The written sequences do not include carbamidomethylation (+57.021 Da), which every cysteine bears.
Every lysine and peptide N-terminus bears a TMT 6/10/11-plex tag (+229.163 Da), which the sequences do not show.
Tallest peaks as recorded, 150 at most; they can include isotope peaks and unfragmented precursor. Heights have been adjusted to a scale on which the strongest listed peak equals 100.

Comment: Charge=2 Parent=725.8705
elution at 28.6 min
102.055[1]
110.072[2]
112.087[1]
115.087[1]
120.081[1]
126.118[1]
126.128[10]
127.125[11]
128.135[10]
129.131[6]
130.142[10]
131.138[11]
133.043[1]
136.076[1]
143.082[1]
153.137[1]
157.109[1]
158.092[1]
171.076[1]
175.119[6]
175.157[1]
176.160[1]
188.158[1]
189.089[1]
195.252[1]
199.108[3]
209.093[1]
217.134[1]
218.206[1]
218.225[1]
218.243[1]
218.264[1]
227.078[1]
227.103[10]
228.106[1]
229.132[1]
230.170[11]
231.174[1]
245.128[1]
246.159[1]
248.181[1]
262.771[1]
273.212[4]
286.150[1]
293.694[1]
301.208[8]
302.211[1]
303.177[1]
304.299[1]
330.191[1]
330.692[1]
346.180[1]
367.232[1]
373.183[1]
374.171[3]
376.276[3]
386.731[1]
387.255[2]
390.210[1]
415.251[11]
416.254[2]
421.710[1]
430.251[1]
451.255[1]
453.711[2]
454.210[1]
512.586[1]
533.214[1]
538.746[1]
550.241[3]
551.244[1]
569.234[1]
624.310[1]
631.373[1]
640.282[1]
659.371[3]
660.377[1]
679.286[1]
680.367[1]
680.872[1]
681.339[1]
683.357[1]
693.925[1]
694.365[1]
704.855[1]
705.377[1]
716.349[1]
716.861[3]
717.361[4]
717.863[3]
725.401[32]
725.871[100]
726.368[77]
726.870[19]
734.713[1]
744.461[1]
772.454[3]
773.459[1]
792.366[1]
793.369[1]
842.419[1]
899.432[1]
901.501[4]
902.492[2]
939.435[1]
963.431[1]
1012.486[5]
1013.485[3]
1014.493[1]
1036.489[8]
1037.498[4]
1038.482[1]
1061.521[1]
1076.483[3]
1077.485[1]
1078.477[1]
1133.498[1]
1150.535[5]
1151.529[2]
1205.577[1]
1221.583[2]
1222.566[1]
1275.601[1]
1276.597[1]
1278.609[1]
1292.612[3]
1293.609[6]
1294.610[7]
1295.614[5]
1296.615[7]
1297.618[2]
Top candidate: ANPFIECSGAR 0.99
Mods: only the fixed ones
Formula: C59[13C]4H100N17[15N]O19S
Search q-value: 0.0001
Peaks accounted for: 175.119 is y1; 246.159 is y2; 303.177 is y3; 390.210 is y4; 550.241 is y5; 679.286 is y6; 792.366 is y7; 939.435 is y8; 1036.489 is y9; 1150.535 is y10; 301.208 is b1; 415.251 is b2; 659.371 is b4; 772.454 is b5; 901.501 is b6; 1061.521 is b7; 1205.577 is b9; 157.109 is y1-H2O; 158.092 is y1-NH3; 229.132 is y2-NH3; 286.150 is y3-NH3; 373.183 is y4-NH3; 533.214 is y5-NH3; 1133.498 is y10-NH3; 273.212 is a1; 387.255 is a2; 631.373 is a4; 744.461 is a5; 716.861 is precursor-H2O^2+; 717.361 is precursor-NH3^2+; 725.871 is precursor^2+; 217.134 is internal-PF-CO; 245.128 is internal-PF; 102.055 is imm(E); 112.087 is imm(R-NH3); 120.081 is imm(F); 133.043 is imm(C(cam)); 230.170 is cleaved tag; 126.118 is reporter; 126.128 is reporter; 127.125 is reporter; 128.135 is reporter; 129.131 is reporter; 130.142 is reporter; 131.138 is reporter; 231.174 is cleaved tag isotope; 302.211 is b1 isotope; 416.254 is b2 isotope; 551.244 is y5 isotope; 660.377 is b4 isotope; 717.863 is precursor-NH3^2+ isotope; 726.368 is precursor^2+ isotope; 726.870 is precursor^2+ 2nd isotope; 773.459 is b5 isotope; 793.369 is y7 isotope; 1037.498 is y9 isotope; 1151.529 is y10 isotope

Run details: This one is from Rattus norvegicus. Sample conditions: material: adenohypophysis; multiplexed conditions: negative control and GnRH (gonadorelin) treated. Cleavage enzyme: trypsin. MS instrument: Q Exactive HF | fragmentation: HCD.